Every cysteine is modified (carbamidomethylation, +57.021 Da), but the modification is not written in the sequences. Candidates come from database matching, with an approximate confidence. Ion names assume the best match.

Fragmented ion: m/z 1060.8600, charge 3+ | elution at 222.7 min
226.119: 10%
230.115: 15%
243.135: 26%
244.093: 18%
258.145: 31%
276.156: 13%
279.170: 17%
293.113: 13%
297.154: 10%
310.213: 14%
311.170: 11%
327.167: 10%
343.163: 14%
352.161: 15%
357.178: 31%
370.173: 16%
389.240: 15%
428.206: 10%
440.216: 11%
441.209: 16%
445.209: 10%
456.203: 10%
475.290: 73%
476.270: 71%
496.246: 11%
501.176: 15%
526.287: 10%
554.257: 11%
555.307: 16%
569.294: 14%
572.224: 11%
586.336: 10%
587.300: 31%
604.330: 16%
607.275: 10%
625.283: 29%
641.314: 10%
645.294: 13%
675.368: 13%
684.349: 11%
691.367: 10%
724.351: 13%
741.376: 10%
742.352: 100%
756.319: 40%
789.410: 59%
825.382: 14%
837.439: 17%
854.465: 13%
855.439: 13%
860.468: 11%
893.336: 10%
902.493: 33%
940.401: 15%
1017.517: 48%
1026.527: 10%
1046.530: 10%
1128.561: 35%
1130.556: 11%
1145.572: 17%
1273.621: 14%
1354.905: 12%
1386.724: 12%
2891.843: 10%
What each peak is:
y2	276.156
y3	389.240
y4	476.270
y5	604.330
y6	675.368
y7	789.410
y8	902.493
y9	1017.517
y10	1145.572
y11	1273.621
y12	1386.724
b5	555.307
b6	684.349
b7	741.376
b8	854.465
y2-18	258.145
y5-17	587.300
y10-17	1128.561
b7-17	724.351
b8-17	837.439
internal ENV	343.163
internal LEN	357.178
internal PGSQ	370.173
internal PGSQA	441.209
internal PSPGSQ	554.257
Sequences that fit:
1. VLENVEGLPSPGSQAAEDLQQDINAQSLEK selected as M+1 | 80%
2. VLENVEGLPSPGSQ(+0.98)AAEDLQQDINAQSLEK | 10%
The 1 Da shift has two readings: isotope or deamidation.
Source protein: Phosphatidylinositol 3,4,5-trisphosphate-dependent Rac exchanger 1 protein (PREX1, Q8TCU6); Neutral mass: 3179.558 Da (M+1 peak)

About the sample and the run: The material is from Homo sapiens. Sample conditions: material: eutopic endometrial stromal cells; method: SILAC spike-in standard, Q Exactive LC-MS/MS. Protease used: trypsin. Frag. method: HCD.